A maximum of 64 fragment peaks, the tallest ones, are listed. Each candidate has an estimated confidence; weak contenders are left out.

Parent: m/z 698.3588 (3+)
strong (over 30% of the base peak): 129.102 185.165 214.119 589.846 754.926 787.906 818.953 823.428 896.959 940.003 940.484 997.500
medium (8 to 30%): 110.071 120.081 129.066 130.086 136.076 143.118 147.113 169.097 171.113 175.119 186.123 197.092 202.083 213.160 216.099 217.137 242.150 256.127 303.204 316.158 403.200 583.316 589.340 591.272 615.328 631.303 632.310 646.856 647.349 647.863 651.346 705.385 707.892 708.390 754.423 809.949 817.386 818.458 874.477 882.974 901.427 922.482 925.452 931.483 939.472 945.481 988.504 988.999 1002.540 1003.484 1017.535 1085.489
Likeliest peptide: VNSFAC[+57.0215]LRQPSQGPTFGVK (firm)
PTMs: carbamidomethylation on C6 | Formula: C92H145N27O27S | Mass error: +1.0 ppm | Share of listed intensity explained: 45% | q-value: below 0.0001 | Precursor neutral mass: 2092.055 Da | Residues the ladder does not order: R8-Q9, P10-Q12, G13-F16, G17-V18
Annotation: 147.113 -> y1, 303.204 -> y3, 705.385 -> y7, 1017.535 -> y10, 651.346 -> y12²⁺, 707.892 -> y13²⁺, 787.906 -> y14²⁺, 823.428 -> y15²⁺, 896.959 -> y16²⁺, 940.484 -> y17²⁺, 997.500 -> y18²⁺, 214.119 -> b2, 129.102 -> y1-H2O, 130.086 -> y1-NH3, 931.483 -> y17-H2O²⁺, 988.504 -> y18-H2O²⁺, 988.999 -> y18-NH3²⁺, 197.092 -> b2-NH3, 186.123 -> a2, 403.200 -> int(GPTF), 120.081 -> imm. F, 708.390 -> y13²⁺+i

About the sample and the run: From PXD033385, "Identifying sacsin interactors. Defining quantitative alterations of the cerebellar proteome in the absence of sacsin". The study's record names Homo sapiens and Mus musculus. Recorded for this sample: strain: C57BL/6; material: cerebellum; genotype: wild type; extract: whole tissue lysate (8 M urea); method: Orbitrap Exploris 480. Proteins were proteolysed with trypsin. Fragmentation: HCD.